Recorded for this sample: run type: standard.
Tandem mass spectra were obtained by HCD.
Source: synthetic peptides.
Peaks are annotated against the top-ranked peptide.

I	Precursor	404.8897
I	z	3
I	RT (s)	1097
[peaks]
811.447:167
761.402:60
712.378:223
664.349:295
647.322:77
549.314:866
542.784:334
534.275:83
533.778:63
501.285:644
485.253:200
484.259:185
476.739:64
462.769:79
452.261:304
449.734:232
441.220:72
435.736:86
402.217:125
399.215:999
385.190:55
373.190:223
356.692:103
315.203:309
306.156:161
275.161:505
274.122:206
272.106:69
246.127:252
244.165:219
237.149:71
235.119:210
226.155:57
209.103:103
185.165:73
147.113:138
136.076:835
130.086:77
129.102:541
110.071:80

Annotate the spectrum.
147.113  y1 +K
244.165  y2 +P
315.203  y3 +A
452.261  y4 +H
549.314  y5 +P
275.161  y5(2+)
712.378  y6 +Y
356.692  y6(2+)
811.447  y7 +V
462.769  y8(2+) +L
542.784  y9(2+) +C(cam)
402.217  b3 +KC(cam)L
501.285  b4 +V
664.349  b5 +Y
761.402  b6 +P
449.734  b7(2+) +H
485.253  b8(2+) +A
533.778  b9(2+) +P
129.102  y1-H2O
130.086  y1-NH3
226.155  y2-H2O
534.275  y9-NH3(2+)
272.106  b2-NH3
385.190  b3-NH3
484.259  b4-NH3
647.322  b5-NH3
441.220  b7-NH3(2+)
476.739  b8-NH3(2+)
399.215  precursor-NH3(3+)
209.103  internal HA
235.119  internal PH
246.127  internal C(cam)L-CO
274.122  internal C(cam)L
306.156  internal PHA
373.190  internal C(cam)LV
110.071  immonium H
136.076  immonium Y

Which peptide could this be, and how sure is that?
1. KC(cam)LVYPHAPK (confidence 99%)

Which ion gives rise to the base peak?
The ion at m/z 399.215 is precursor-NH3(3+), corresponding to the whole peptide after loss of ammonia.

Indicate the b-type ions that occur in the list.
b3, b4, b5, b6, b7, b8 and b9.